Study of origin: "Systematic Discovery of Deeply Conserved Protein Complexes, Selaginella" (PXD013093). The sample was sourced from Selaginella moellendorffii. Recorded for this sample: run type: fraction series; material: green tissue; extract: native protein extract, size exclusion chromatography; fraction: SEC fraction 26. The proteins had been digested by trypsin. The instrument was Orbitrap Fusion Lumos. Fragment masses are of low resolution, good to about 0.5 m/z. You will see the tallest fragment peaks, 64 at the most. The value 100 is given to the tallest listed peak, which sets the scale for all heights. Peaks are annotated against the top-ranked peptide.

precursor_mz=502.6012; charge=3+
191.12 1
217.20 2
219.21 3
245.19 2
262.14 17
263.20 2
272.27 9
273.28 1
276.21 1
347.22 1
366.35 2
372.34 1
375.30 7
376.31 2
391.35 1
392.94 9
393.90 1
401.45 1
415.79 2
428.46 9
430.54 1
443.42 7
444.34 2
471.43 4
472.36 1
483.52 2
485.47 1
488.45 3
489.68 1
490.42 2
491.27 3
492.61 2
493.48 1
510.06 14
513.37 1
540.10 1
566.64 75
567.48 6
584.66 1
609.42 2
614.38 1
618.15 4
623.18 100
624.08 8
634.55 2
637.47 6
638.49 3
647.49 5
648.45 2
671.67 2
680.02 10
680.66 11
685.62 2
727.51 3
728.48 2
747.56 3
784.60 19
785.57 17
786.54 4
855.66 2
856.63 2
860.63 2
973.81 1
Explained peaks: 245.19 [b2-NH3], 262.14 [b2], 272.27 [y2], 375.30 [b3], 376.31 [b3 isotope], 392.94 [y6 2+], 428.46 [y7 2+], 471.43 [b4-NH3], 472.36 [b4-NH3 isotope], 488.45 [b4], 510.06 [y8 2+], 566.64 [y9 2+], 618.15 [b10 2+], 623.18 [y10 2+], 647.49 [y5], 648.45 [y5 isotope], 680.02 [y11 2+], 784.60 [y6]
Top candidate: FNILYAHFVEPR (very high, 99%)
Mods: none
Formula: C73H104N18O17
Calculated mass: 1504.7827 Da
Error: -0.6 ppm
Bonds covered: 8 of 11
Measured neutral mass: 1504.782 Da